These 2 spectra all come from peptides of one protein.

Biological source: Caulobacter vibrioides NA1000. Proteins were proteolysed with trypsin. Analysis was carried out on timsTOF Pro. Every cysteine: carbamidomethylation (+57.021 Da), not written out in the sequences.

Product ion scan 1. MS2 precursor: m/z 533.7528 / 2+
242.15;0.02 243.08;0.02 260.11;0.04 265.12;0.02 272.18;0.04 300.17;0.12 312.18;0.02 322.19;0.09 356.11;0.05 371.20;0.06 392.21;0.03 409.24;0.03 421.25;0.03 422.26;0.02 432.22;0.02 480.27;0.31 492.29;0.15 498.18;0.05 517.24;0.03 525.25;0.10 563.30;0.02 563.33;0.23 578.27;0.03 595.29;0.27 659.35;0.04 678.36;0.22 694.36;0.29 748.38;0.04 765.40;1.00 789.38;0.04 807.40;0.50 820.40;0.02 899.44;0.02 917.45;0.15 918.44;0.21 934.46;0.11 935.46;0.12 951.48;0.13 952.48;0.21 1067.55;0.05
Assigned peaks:
y2: 322.19
y4: 492.29
y5: 563.33
y6: 678.36
y7: 807.40
y8: 935.46
b2: 260.11
y7-H2O: 789.38
y8-H2O: 917.45
y8-NH3: 918.44
b2-NH3: 243.08
Matches:
1. MQEDAAVFR (99%)

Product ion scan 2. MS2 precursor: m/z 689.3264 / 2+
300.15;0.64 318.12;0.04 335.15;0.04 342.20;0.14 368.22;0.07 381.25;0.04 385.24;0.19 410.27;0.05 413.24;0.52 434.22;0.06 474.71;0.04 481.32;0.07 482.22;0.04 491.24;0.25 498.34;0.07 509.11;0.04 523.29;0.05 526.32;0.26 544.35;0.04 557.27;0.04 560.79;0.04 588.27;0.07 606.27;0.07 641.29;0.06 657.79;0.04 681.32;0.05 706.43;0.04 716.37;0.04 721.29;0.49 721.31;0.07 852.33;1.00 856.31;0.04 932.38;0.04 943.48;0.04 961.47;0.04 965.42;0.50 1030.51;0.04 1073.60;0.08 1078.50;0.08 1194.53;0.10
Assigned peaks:
y2: 335.15
y3: 434.22
y4: 491.24
y5: 606.27
y6: 721.29
y7: 852.33
y8: 965.42
y9: 1078.50
b3: 300.15
b4: 413.24
b5: 526.32
y2-NH3: 318.12
y5-H2O: 588.27
a4: 385.24
int. LDL: 342.20
Matches:
1. ALDLIMDDGVCR (99%)

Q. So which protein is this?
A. Succinate dehydrogenase flavoprotein subunit (CCNA_03642, A0A0H3CCQ9).

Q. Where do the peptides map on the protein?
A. ALDLIMDDGVCR (169-180), MQEDAAVFR (468-476).

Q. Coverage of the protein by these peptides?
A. 4% (21 of 595 residues).